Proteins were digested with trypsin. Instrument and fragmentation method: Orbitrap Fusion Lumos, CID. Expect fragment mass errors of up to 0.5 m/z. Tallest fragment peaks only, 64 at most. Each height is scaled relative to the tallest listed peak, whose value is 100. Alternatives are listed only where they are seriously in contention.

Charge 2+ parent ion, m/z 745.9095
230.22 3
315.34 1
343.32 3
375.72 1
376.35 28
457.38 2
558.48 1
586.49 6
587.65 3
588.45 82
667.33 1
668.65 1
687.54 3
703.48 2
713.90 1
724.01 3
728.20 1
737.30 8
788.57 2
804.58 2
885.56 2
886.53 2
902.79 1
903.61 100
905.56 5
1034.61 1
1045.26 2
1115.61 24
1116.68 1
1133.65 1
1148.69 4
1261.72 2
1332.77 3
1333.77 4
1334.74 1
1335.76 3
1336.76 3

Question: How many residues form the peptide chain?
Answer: 9 residues.

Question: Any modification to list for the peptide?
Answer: Yes. To report: a TMT 6/10/11-plex tag on the N-terminus and a TMT 6/10/11-plex tag on K9.

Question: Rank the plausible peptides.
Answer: (+229.16)-LNETTDPDK(+229.16) - very high, 99%

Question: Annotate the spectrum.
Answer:
ion	m/z
a1	315.34
b1	343.32
y1	376.35
b2	457.38
a3	558.48
b3	586.49
b3 isotope	587.65
y3	588.45
b4	687.54
b5	788.57
b6-H2O	885.56
b6	903.61
y6	905.56
b8	1115.61
b8 isotope	1116.68
y8	1148.69

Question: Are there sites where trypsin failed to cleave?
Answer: Zero.

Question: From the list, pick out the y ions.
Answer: y1, y3, y6 and y8.

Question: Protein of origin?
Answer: Cysteine--tRNA ligase, cytoplasmic (CARS1, P49589), residues 140 to 148.